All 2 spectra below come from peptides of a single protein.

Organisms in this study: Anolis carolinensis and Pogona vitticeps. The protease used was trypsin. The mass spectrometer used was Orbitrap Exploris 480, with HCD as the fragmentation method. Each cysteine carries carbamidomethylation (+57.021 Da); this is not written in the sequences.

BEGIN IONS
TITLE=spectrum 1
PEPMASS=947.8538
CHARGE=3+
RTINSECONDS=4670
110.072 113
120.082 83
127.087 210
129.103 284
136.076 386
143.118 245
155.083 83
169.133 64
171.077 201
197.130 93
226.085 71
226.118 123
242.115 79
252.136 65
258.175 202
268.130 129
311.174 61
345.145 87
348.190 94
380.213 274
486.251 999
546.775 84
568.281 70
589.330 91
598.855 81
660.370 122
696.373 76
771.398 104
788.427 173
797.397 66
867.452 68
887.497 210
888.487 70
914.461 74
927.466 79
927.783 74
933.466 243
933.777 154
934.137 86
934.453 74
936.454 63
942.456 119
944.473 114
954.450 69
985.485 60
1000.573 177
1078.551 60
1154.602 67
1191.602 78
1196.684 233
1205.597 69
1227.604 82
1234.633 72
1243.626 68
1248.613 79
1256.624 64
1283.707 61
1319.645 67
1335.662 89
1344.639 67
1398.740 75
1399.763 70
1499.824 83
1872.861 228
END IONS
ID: KNPDQIK(+43.01)FTQVTDSPVLVQAQINSK - 0.85
Annotation:
120.082 → immonium F
129.103 → y_1-H2O
226.118 → b_2-NH3
348.190 → y_3
589.330 → y_5
598.855 → y_11++
660.370 → y_6
696.373 → b_6
771.398 → y_7-NH3
788.427 → y_7
867.452 → b_7
887.497 → y_8
1000.573 → y_9
1196.684 → y_11
1243.626 → b_10
1283.707 → y_12
1398.740 → y_13
1499.824 → y_14

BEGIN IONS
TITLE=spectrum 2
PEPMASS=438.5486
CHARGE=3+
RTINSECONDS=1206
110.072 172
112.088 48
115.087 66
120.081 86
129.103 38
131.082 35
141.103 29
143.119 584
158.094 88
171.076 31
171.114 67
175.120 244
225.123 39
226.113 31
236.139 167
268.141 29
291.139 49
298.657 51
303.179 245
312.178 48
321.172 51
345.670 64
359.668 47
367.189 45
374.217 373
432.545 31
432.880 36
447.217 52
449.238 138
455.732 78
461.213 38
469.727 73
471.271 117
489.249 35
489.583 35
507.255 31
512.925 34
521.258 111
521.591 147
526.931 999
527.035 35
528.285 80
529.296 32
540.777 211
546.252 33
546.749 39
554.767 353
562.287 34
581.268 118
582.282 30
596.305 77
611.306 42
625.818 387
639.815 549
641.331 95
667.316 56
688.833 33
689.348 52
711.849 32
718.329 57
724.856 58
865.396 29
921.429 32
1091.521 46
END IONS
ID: PDRPDHFHHR - 0.99
Annotation:
110.072 → immonium H
112.088 → immonium R-NH3
120.081 → immonium F
158.094 → y_1-NH3
175.120 → y_1
225.123 → y_3++
291.139 → b_5++
298.657 → y_4++
312.178 → y_2
359.668 → b_6++
367.189 → y_5++
432.545 → p-H2O+++
432.880 → p-H2O+++ isotope
449.238 → y_3
581.268 → b_5
596.305 → y_4
718.329 → b_6
865.396 → b_7

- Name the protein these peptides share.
  Nebulin isoform X1 (NEB, A0ABM5F1Q5, Pogona vitticeps).